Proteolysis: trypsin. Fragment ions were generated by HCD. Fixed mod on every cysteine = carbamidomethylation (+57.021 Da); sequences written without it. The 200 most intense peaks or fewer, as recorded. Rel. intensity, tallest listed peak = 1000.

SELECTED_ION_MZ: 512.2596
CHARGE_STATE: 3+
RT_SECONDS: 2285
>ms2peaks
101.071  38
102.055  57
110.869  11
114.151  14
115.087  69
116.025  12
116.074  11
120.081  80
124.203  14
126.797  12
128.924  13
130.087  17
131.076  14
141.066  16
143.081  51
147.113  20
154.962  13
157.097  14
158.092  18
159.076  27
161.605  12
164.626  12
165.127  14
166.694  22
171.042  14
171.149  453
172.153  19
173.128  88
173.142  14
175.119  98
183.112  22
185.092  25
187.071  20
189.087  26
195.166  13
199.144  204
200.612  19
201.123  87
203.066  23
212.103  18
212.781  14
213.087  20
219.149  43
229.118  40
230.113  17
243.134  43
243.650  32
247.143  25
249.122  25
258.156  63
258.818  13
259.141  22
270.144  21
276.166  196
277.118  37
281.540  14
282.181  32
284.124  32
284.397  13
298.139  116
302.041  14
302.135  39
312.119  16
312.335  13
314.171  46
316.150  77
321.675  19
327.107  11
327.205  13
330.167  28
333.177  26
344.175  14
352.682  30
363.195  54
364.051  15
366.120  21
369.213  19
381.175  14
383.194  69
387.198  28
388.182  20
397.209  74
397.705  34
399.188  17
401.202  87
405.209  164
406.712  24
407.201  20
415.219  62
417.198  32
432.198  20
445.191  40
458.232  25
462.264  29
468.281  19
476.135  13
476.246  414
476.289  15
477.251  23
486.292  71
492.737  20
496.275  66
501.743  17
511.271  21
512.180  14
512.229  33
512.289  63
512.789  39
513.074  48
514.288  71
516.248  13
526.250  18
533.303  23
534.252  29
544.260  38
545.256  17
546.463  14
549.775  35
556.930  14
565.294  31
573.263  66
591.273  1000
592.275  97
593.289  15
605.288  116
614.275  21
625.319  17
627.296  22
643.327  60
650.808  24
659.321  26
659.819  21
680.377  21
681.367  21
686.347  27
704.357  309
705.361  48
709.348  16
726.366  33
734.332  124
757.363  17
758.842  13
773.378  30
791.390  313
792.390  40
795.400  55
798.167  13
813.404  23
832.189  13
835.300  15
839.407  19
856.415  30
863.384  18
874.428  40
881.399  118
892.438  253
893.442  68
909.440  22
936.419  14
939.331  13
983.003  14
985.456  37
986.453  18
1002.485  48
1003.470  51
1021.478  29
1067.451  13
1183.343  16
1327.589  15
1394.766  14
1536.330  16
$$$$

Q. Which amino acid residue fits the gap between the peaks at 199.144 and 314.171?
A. Delta = 115.027; match: aspartate (D) (residue mass 115.027).

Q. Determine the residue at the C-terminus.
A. Arginine, i.e. R.

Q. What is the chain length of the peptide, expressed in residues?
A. A total of 14 residues.

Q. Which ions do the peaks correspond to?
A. 175.119 -> y1 +R, 276.166 -> y2 +T, 405.209 -> y3 +E, 476.246 -> y4 +A, 591.273 -> y5 +D, 704.357 -> y6 +L, 352.682 -> y6(2+), 791.390 -> y7 +S, 892.438 -> y8 +T, 1021.478 -> y9 +Q[Deamidated], 199.144 -> b2 +VV, 314.171 -> b3 +D, 401.202 -> b4 +S, 514.288 -> b5 +L, 643.327 -> b6 +Q[Deamidated], 158.092 -> y1-NH3, 258.156 -> y2-H2O, 259.141 -> y2-NH3, 387.198 -> y3-H2O, 388.182 -> y3-NH3, 458.232 -> y4-H2O, 230.113 -> y4-NH3(2+), 573.263 -> y5-H2O, 686.347 -> y6-H2O, 773.378 -> y7-H2O, 874.428 -> y8-H2O, 1003.470 -> y9-H2O, 709.348 -> y13-H2O(2+), 383.194 -> b4-H2O, 496.275 -> b5-H2O, 625.319 -> b6-H2O, 726.366 -> b7-H2O, 813.404 -> b8-H2O, 171.149 -> a2, 486.292 -> a5, 159.076 -> DA-CO internal, 173.128 -> SL-CO internal, 183.112 -> SL-H2O internal, 187.071 -> DA internal, 189.087 -> TS internal, 201.123 -> SL internal, 203.066 -> DS internal, 229.118 -> LD internal, 243.134 -> LQ[Deamidated] internal, 284.124 -> VDS-H2O internal, 298.139 -> DSL-H2O internal, 302.135 -> VDS internal, 316.150 -> DSL internal, 330.167 -> SLQ[Deamidated] internal, 415.219 -> VDSL internal, 417.198 -> TSLD internal, 445.191 -> DSLQ[Deamidated] internal, 102.055 -> Imm-E, 172.153 -> a2 13C, 477.251 -> y4 13C, 592.275 -> y5 13C, 705.361 -> y6 13C, 792.390 -> y7 13C, 893.442 -> y8 13C

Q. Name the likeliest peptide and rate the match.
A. VVDSLQ[Deamidated]TSLDAETR, high, 99%